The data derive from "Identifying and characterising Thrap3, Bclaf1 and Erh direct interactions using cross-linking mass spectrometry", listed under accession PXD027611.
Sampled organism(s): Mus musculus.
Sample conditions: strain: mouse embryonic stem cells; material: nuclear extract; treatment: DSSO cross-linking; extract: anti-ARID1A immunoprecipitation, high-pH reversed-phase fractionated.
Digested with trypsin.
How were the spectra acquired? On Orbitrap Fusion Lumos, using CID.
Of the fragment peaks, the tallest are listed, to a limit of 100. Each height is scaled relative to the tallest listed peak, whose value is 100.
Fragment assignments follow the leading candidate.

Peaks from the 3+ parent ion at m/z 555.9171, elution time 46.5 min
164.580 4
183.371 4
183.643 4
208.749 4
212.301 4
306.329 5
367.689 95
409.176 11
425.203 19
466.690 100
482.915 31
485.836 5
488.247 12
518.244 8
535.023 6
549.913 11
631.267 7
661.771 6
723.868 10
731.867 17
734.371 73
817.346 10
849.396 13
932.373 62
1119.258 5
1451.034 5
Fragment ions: 734.371 = y6, 367.689 = y6 2+, 849.396 = y7, 425.203 = y7 2+, 518.244 = y8 2+, 631.267 = b5, 817.346 = b6, 409.176 = b6 2+, 932.373 = b7, 466.690 = b7 2+, 549.913 = precursor-H2O 3+
Proposed sequence: SREEEWDPEYTPK (prob. 90%)
PTMs: none
Precursor mass error: -1.4 ppm
Explained intensity: 77%
Backbone bonds with an ion: 3 of 12
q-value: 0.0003